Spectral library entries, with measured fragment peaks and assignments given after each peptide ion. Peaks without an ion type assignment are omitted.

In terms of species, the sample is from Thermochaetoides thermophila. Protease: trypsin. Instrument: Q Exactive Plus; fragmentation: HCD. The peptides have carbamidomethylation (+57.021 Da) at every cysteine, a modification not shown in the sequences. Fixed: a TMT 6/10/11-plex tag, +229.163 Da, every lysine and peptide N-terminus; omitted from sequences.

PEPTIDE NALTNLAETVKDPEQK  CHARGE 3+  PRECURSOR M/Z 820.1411
230.170/23 [cleaved tag]
344.212/9 [b1]
376.275/9 [y1]
415.249/11 [b2]
504.333/12 [y2]
528.333/12 [b3]
629.381/7 [b4]
701.917/11 [y8²⁺]
730.428/100 [y4]
743.424/12 [b5]
807.484/11 [b11²⁺]
814.137/16 [precursor-H2O³⁺]
814.469/27 [precursor-NH3³⁺]
845.455/12 [y5]
856.505/12 [b6]
864.997/95 [b12²⁺]
927.544/7 [b7]
966.042/11 [y13²⁺]
1022.589/9 [y14²⁺]
1056.586/9 [b8]
1058.104/8 [y15²⁺]
Estimated probability: 99%

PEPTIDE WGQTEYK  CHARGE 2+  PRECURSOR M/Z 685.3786
230.170/100 [cleaved tag]
376.275/27 [y1]
388.254/16 [a1]
416.249/29 [b1]
473.270/12 [b2]
539.338/30 [y2]
573.334/9 [a3]
601.328/20 [b3]
668.381/15 [y3]
674.382/4 [a4]
676.373/12 [precursor-H2O²⁺]
676.868/16 [precursor-NH3²⁺]
702.376/12 [b4]
769.428/22 [y4]
803.425/7 [a5]
831.419/28 [b5]
880.467/4 [y5-NH3]
897.487/9 [y5]
954.508/59 [y6]
966.486/5 [a6]
994.481/13 [b6]
Estimated probability: 99%